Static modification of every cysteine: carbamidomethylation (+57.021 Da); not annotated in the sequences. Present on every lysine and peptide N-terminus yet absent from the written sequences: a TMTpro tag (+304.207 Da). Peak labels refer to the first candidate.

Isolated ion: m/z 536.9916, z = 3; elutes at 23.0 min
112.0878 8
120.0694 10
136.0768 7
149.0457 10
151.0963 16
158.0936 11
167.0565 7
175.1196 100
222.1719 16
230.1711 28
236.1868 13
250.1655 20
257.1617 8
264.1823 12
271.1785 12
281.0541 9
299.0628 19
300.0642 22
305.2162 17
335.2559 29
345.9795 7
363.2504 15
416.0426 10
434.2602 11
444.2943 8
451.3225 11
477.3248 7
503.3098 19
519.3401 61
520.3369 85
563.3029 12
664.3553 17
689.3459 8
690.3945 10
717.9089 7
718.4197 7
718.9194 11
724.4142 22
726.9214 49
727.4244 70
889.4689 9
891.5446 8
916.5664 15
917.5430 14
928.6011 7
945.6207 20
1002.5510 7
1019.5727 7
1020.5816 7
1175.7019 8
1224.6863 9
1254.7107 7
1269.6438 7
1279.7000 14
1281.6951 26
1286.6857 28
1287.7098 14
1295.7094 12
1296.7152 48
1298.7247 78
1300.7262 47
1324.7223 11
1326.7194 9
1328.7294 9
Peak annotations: 175.1196: y1 +R; 945.6207: y6; 1175.7019: y8 +ET; 434.2602: b1 +E; 563.3029: b2 +E; 664.3553: b3 +T; 889.4689: b6 +PGA; 1002.5510: b7 +L; 158.0936: y1-NH3; 928.6011: y6-NH3; 112.0878: imm. R-NH3; 305.2162: cleaved tag
Peptide call: EETPGALKR (prob. 99%)
Modifications: only the fixed ones
Intensity explained: 18%
Bonds covered: 6 of 8
Organism: Mus musculus
Precursor neutral mass: 1607.953 Da

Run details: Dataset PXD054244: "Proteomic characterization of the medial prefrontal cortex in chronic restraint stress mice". The sample was prepared from Mus musculus. enzyme=trypsin. Instrument for these spectra: Orbitrap Fusion Lumos.